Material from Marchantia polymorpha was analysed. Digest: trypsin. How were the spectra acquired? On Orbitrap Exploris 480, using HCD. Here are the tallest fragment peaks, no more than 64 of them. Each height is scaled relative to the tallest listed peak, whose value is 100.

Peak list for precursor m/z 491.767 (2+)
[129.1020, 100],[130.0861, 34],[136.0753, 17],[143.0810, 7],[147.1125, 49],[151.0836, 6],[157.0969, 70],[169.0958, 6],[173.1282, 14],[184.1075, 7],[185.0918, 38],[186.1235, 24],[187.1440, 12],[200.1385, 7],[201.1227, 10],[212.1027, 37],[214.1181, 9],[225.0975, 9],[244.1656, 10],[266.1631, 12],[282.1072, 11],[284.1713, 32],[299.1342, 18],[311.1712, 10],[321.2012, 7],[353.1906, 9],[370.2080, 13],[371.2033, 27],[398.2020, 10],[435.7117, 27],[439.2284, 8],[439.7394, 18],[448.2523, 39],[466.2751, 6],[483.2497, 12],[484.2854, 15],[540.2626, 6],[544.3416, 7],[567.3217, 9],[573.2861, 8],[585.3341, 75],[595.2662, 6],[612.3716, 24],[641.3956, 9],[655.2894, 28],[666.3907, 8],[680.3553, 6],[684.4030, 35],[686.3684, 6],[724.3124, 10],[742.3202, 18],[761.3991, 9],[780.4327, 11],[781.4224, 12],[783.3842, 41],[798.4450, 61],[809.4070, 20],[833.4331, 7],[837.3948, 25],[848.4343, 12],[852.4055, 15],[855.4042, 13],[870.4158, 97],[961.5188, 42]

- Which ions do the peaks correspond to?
  147.1125 [y_1+ +K]; 284.1713 [y_2+ +H]; 371.2033 [y_3+ +S]; 484.2854 [y_4+ +L]; 585.3341 [y_5+ +T]; 684.4030 [y_6+ +V]; 798.4450 [y_7+ +N]; 448.2523 [y_8++ +P]; 185.0918 [b_2+ +SP]; 299.1342 [b_3+ +N]; 398.2020 [b_4+ +V]; 129.1020 [y_1-H2O+]; 130.0861 [y_1-NH3+]; 266.1631 [y_2-H2O+]; 353.1906 [y_3-H2O+]; 466.2751 [y_4-H2O+]; 567.3217 [y_5-H2O+]; 666.3907 [y_6-H2O+]; 780.4327 [y_7-H2O+]; 781.4224 [y_7-NH3+]; 439.7394 [y_8-NH3++]; 282.1072 [b_3-NH3+]; 157.0969 [a_2+]; 370.2080 [a_4+]; 483.2497 [precursor-NH3++]; 173.1282 [internal-VT-CO]; 184.1075 [internal-PN-CO]; 186.1235 [internal-NV-CO]; 201.1227 [internal-VT]; 212.1027 [internal-PN]; 214.1181 [internal-NV]; 225.0975 [internal-SH]; 311.1712 [internal-PNV]; 439.2284 [internal-TLSH]

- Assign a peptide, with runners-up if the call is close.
  SPNVTLSHK (confidence 99%)

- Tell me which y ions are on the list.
  y1, y2, y3, y4, y5, y6, y7 and y8.

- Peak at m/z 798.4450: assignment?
  Ion: y_7+. m/z: 798.4450. Corresponds to the last 7 residues (NVTLSHK), charge 1+.